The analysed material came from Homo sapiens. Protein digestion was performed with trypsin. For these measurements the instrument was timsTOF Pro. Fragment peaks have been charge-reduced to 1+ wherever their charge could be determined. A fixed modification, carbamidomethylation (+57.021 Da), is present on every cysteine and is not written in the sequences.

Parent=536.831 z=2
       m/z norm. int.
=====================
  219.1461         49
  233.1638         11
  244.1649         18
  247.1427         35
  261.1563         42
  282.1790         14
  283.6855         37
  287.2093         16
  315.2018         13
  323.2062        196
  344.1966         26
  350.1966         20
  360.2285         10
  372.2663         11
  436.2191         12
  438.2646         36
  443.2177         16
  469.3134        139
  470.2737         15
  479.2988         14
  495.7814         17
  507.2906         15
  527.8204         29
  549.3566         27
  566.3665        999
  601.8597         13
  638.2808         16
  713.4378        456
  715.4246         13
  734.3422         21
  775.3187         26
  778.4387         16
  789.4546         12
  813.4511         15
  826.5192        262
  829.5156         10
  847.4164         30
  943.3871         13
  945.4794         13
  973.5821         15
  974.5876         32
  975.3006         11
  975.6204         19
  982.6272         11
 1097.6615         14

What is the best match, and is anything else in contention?
VFLFPPKPK
Assignment confidence: near certain, 98%

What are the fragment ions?
566.3665 = y5; 713.4378 = y6; 826.5192 = y7; 323.2062 = int. PPK; 469.3134 = y4; 219.1461 = a2; 283.6855 = y5 2+; 247.1427 = b2; 527.8204 = precursor-H2O 2+; 244.1649 = y2; 470.2737 = int. FPPK; 507.2906 = b4; 973.5821 = y8; 479.2988 = a4; 372.2663 = y3; 360.2285 = b3

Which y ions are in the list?
y2, y3, y4, y5, y6, y7 and y8.

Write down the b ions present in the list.
b2, b3 and b4.